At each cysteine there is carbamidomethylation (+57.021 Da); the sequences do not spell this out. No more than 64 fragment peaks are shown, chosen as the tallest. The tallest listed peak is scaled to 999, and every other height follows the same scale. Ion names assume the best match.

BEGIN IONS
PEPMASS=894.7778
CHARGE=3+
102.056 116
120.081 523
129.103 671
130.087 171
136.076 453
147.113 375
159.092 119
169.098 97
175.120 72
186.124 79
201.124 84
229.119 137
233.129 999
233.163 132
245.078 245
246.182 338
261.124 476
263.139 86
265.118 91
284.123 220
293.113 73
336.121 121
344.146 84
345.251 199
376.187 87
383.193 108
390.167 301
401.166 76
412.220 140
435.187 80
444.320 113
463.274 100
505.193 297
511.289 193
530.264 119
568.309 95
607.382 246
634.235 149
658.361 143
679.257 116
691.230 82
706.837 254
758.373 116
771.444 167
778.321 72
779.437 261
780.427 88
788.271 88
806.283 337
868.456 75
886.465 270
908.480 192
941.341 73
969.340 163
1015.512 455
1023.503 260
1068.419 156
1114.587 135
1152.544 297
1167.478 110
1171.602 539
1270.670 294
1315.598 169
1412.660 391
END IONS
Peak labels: [(233.13, "PY-CO internal"), (129.10, "y1-H2O"), (1171.60, "b11"), (120.08, "F immonium"), (261.12, "PY internal"), (1015.51, "b9"), (136.08, "Y immonium"), (1412.66, "y12"), (147.11, "y1"), (246.18, "y2"), (390.17, "PYE internal"), (505.19, "PYED internal"), (1152.54, "y10"), (1270.67, "b12"), (886.47, "b8"), (779.44, "y7"), (1023.50, "y9"), (706.84, "y12 2+"), (607.38, "y5"), (245.08, "DE internal"), (284.12, "PAD internal"), (345.25, "y3"), (511.29, "b5"), (908.48, "y8"), (130.09, "y1-NH3"), (1315.60, "y11"), (771.44, "b7"), (634.24, "PYEDE internal"), (658.36, "b6"), (412.22, "b4"), (229.12, "LD internal"), (1114.59, "b10"), (336.12, "GDY internal"), (530.26, "PADVF internal"), (102.06, "E immonium"), (444.32, "y4"), (383.19, "PADV internal"), (169.10, "PA internal"), (265.12, "YE-CO internal"), (376.19, "FLD internal"), (263.14, "YV internal"), (344.15, "DEV internal"), (201.12, "LD-CO internal"), (435.19, "GDYV internal"), (401.17, "DEVG internal"), (868.46, "b8-H2O"), (293.11, "YE internal")]
Sequence: KPADVFLDEVGVPYEDEGDYVVVK - 99%
Molecular formula: C123H184N26O41 | Theoretical neutral mass: 2681.3112 Da | Matched intensity: 85% | Species: Neurospora crassa

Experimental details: Sample from Neurospora crassa. Recorded for this sample: strain: FGSC 2489; genotype: wild type; medium: Vogel's salts, pre-grown on 2% sucrose; treatment: cellobiose; dose: 0.5%; time: 2 minute. Peptides were produced with trypsin as the protease. What were the spectra measured on? Q Exactive.